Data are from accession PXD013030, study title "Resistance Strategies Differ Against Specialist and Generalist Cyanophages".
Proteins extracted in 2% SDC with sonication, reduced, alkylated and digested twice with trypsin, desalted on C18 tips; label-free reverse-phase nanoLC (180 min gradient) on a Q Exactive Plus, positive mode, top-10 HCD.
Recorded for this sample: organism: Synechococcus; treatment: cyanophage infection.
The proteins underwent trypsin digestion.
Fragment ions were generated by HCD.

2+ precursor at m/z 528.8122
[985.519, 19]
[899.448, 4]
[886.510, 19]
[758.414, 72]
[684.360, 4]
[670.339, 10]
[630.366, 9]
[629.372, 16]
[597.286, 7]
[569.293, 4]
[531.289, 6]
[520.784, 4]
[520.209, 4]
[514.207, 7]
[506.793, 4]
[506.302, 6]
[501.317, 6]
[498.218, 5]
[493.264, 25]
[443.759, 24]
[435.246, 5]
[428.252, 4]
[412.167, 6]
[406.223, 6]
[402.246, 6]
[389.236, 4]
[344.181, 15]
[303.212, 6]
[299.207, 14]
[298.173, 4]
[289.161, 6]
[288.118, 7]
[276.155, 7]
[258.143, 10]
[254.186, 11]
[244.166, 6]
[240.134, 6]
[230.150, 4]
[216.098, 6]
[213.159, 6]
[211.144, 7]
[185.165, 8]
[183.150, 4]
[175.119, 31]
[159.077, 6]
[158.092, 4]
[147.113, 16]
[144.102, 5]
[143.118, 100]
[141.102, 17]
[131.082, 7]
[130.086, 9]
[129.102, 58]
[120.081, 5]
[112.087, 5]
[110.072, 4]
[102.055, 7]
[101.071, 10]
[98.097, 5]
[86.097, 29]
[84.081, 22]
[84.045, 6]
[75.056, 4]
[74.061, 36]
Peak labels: 175.12 y1 | 289.16 y2 | 402.25 y3 | 501.32 y4 | 629.37 y5 | 758.41 y6 | 886.51 y7 | 443.76 y7 2+ | 299.21 b2 | 428.25 b3 | 158.09 y1-NH3 | 435.25 y7-NH3 2+ | 143.12 a1 | 185.17 VL-CO internal | 213.16 VL internal | 230.15 KE-CO internal | 240.13 KE-H2O internal | 258.14 KE internal | 84.05 imm. E-H2O | 84.08 imm. K-NH3 | 86.10 imm. L/I | 101.07 imm. Q | 102.06 imm. E | 112.09 imm. R-NH3
Proposed sequence: [+57.0215]-IKEQVLNR
Assignment confidence: very likely
Next best: nothing close
PTMs: carbamidomethylation on the N-terminus
Molecular formula: C45H81N15O14
Monoisotopic mass: 1055.6087 Da
Error: +1.0 ppm
Share of listed intensity explained: 53%
Bond coverage: 7 of 7
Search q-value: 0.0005